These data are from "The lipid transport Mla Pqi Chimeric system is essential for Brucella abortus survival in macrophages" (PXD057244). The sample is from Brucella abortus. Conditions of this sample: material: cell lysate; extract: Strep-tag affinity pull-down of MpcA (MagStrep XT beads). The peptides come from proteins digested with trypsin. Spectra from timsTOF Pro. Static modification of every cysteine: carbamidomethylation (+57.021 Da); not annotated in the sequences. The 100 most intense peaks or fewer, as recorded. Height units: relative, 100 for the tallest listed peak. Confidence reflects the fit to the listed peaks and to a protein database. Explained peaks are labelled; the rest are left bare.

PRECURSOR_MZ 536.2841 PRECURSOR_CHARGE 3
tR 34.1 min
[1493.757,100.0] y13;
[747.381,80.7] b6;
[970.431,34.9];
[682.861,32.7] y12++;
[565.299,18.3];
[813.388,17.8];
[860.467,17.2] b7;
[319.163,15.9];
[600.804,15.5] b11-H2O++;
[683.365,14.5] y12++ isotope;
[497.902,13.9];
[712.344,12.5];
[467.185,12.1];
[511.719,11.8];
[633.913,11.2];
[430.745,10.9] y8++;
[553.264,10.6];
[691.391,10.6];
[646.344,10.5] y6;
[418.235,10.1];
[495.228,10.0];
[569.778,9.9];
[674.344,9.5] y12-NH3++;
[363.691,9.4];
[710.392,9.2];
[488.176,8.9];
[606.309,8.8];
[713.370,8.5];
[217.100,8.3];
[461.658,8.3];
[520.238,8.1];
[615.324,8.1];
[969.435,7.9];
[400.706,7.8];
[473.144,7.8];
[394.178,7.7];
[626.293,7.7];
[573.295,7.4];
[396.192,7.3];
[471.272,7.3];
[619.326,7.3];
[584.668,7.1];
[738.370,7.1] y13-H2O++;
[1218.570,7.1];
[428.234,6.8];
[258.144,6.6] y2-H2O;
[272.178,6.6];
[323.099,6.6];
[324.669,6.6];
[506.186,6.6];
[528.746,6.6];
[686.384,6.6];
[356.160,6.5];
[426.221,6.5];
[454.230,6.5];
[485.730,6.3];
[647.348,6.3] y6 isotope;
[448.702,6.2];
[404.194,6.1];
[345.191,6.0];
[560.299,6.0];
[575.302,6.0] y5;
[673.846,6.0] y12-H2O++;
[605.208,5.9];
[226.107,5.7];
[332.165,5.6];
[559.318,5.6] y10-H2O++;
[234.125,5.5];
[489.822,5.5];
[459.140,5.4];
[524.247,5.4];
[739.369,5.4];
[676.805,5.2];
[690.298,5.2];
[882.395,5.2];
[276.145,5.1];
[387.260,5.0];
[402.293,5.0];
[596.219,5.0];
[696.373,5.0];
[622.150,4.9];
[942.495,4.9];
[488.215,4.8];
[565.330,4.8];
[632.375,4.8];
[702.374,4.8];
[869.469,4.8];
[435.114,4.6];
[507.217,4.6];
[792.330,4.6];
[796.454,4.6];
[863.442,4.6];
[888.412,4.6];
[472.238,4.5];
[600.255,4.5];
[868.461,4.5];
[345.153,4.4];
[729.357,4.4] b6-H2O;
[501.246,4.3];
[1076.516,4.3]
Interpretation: IEDNFKLTAADLEK [90%]
Mods: none; Error: +3.4 ppm; Share of listed intensity explained: 35%; Cleavages seen: 6 of 13; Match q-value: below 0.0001; Precursor neutral mass: 1605.830 Da; Order taken from the database: D3-K6, A10-K14